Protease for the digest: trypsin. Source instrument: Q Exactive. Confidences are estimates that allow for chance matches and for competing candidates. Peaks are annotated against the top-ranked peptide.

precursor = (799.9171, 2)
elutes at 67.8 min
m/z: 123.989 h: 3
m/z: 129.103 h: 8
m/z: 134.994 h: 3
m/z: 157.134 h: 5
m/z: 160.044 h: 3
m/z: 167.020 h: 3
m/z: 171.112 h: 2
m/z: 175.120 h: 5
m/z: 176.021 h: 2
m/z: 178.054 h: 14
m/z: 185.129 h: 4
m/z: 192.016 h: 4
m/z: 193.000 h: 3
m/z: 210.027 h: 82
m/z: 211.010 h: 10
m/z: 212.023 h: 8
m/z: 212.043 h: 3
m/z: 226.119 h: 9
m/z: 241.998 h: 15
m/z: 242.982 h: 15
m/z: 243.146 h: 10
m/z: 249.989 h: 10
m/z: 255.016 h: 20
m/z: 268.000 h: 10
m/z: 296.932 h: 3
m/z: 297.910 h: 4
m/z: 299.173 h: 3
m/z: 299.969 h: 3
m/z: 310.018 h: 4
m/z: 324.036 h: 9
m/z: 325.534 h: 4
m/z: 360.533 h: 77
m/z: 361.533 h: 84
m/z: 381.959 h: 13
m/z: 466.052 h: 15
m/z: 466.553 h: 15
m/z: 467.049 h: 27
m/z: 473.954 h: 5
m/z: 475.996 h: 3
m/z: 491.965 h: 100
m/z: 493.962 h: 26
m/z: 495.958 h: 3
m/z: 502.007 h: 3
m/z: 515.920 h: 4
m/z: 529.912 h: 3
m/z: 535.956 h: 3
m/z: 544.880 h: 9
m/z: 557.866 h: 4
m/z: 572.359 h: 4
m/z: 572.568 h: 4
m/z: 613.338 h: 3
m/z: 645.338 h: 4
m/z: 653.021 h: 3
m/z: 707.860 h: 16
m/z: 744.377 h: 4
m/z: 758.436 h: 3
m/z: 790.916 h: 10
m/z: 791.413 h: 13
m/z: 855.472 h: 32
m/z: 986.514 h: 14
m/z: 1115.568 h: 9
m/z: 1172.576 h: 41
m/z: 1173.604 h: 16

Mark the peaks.
1172.576 y11+ | 855.472 y8+ | 707.860 y13++ | 986.514 y9+ | 791.413 precursor-NH3++ | 790.916 precursor-H2O++ | 1115.568 y10+ | 175.120 y1+ | 157.134 a2+ | 572.359 y5+ | 185.129 b2+ | 744.377 b7+ | 299.173 b3+ | 613.338 b6+

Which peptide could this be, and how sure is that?
AINKGEMPADQLGVR - 0.99

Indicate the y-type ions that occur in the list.
y1, y5, y8, y9, y10, y11 and y13.

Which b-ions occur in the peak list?
b2, b3, b6 and b7.

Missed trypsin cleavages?
Uncut after K4; total 1.